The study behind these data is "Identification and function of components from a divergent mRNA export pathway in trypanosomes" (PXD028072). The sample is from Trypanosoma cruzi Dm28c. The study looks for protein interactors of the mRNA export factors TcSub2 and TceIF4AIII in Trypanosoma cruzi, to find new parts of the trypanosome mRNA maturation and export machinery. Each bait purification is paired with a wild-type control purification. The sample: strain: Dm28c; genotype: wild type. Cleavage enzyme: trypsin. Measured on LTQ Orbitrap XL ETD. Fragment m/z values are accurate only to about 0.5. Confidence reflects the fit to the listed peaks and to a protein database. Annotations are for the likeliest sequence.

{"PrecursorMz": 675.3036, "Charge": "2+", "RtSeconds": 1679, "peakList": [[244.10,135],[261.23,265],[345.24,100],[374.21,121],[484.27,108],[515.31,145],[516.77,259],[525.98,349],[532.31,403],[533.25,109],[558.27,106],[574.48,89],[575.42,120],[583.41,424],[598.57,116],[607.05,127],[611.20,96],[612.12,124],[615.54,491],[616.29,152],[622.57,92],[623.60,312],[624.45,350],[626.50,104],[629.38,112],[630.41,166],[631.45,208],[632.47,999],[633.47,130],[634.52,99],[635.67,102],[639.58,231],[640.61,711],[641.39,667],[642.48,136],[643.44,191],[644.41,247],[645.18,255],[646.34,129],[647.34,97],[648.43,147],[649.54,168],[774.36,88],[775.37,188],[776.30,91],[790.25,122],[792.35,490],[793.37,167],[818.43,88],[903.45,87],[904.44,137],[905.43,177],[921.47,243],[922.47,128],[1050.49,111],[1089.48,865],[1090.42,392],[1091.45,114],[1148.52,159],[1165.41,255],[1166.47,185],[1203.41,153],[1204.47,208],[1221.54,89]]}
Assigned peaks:
| m/z | ion |
|---|---|
| 261.23 | y2 +NK |
| 532.31 | y4 +RD |
| 792.35 | y6 +ME |
| 921.47 | y7 +E |
| 1050.49 | y8 +E |
| 525.98 | y8++ |
| 1165.41 | y9 +D |
| 583.41 | y9++ |
| 558.27 | b5 |
| 818.43 | b7 +ME |
| 1089.48 | b9 +RD |
| 1203.41 | b10 +N |
| 515.31 | y4-NH3 |
| 774.36 | y6-H2O |
| 775.37 | y6-NH3 |
| 903.45 | y7-H2O |
| 904.44 | y7-NH3 |
| 1148.52 | y9-NH3 |
| 533.25 | y4 isotope |
| 776.30 | y6-NH3 isotope |
| 793.37 | y6 isotope |
| 922.47 | y7 isotope |
| 1090.42 | b9 isotope |
| 1166.47 | y9 isotope |
Peptide: ALDEEMERDNK
Confidence: confident
Chemical formula: C53H88N16O23S
Backbone bonds with an ion: 7 of 10
Protein match: Pyruvate dehydrogenase E1 component subunit beta (TCDM_03948, V5DIT8)